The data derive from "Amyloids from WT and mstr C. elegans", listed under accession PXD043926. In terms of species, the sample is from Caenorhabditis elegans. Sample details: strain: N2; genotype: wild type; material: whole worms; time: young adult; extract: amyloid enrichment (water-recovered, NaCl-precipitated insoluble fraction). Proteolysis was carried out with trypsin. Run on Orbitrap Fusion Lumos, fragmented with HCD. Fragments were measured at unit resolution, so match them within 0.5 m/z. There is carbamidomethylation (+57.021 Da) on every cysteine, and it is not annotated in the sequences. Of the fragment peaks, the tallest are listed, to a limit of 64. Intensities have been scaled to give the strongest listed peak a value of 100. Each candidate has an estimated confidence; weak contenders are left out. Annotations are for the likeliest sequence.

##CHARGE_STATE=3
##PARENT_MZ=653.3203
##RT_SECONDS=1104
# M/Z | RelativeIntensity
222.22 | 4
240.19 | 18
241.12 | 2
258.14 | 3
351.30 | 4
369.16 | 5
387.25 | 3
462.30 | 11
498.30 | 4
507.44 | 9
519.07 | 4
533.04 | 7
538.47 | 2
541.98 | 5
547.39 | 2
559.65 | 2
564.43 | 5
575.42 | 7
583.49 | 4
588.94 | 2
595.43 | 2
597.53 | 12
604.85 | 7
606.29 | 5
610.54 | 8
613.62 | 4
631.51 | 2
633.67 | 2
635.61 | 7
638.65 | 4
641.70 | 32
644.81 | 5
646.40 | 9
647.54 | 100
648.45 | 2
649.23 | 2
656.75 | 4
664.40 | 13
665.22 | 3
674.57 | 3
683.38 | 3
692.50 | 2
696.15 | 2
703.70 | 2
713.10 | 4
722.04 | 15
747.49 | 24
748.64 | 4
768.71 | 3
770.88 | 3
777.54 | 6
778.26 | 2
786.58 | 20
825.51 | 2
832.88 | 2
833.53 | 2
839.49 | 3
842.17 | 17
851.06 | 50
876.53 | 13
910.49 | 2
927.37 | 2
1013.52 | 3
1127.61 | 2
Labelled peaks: precursor-H2O^3+ (647.54); y15^2+ (851.06); y7 (747.49); y14^2+ (786.58); b2-H2O (240.19); y15-H2O^2+ (842.17); y13^2+ (722.04); y8 (876.53); y12^2+ (664.40); b10-H2O^2+ (597.53); y4 (462.30); y9^2+ (507.44); y6 (646.40); y16^3+ (610.54); y5 (575.42); b9^2+ (541.98); y10^2+ (564.43); b3-H2O (369.16); b10^2+ (606.29); y7 iso1 (748.64); b11^2+ (656.75); b3 (387.25); y9 (1013.52); b12-H2O^2+ (683.38); b2 (258.14); y10 (1127.61)
Suggested sequence: EKEEDSLNHETAISSLR (confident, 99%)
Modifications: none
Monoisotopic mass: 1956.9389 Da
Bond coverage: 12 of 16
Protein match: Myosin-3 (myo-3, P12844)
Protein's organism: Caenorhabditis elegans
Neutral mass: 1956.939 Da